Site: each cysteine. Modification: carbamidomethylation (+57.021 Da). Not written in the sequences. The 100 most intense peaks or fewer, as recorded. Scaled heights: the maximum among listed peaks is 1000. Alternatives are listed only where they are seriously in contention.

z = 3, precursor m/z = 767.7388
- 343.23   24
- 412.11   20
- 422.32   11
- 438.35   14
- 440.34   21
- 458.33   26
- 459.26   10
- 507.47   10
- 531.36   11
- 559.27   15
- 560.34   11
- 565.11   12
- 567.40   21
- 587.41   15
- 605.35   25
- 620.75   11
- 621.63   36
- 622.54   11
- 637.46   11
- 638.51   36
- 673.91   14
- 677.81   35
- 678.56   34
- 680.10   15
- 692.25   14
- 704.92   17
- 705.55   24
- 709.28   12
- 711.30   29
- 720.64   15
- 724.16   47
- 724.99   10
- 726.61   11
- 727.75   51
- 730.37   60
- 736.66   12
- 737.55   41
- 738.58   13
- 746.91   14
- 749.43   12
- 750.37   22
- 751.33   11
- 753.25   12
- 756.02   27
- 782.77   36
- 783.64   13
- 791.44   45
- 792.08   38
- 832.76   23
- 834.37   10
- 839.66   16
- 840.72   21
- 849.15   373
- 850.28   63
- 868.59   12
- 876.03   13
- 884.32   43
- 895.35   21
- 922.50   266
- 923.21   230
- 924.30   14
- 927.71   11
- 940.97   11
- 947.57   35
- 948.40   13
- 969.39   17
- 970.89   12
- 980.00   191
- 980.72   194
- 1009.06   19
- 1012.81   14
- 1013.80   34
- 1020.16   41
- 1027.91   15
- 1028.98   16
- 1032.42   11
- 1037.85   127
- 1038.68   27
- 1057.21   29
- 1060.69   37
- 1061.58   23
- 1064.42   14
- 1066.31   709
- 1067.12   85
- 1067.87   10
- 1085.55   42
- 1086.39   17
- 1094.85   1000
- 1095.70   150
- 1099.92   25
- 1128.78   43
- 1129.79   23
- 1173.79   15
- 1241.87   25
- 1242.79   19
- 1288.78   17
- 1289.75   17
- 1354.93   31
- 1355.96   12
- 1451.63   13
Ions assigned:
567.40,y4
638.51,y5
737.55,y6
1013.80,y8
1128.78,y9
1241.87,y10
621.63,y10++
1354.93,y11
727.75,y12++
849.15,y14++
922.50,y15++
980.00,y16++
1037.85,y17++
1066.31,y18++
1094.85,y19++
343.23,b4
458.33,b5
605.35,b6
947.57,b9
1060.69,b10
1057.21,y18-H2O++
440.34,b5-H2O
459.26,b5 13C
738.58,y6 13C
948.40,b9 13C
1061.58,b10 13C
1129.79,y9 13C
1242.79,y10 13C
1355.96,y11 13C
Rank 1: LGGDDFDQVIIDYLVAEFK(+8)K(+8) (near certain, 99%)
Molecular formula: C94[13C]12H161N19[15N]4O33 | Calculated monoisotopic mass: 2300.1911 Da | Error: +1.5 ppm | Share of listed intensity explained: 62% | Bond coverage: 14 of 19 | Organism: Staphylococcus aureus | Precursor neutral mass: 2300.195 Da | Order not fixed by the main ion series: D7-Q8, Y13-L14, E17-K20

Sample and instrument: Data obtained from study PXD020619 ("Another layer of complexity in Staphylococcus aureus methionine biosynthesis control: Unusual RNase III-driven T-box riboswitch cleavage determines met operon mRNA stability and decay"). Organism(s): Staphylococcus aureus subsp. aureus str. Newman. Proteins were proteolysed with trypsin. These are CID spectra. Expect fragment mass errors of up to 0.5 m/z.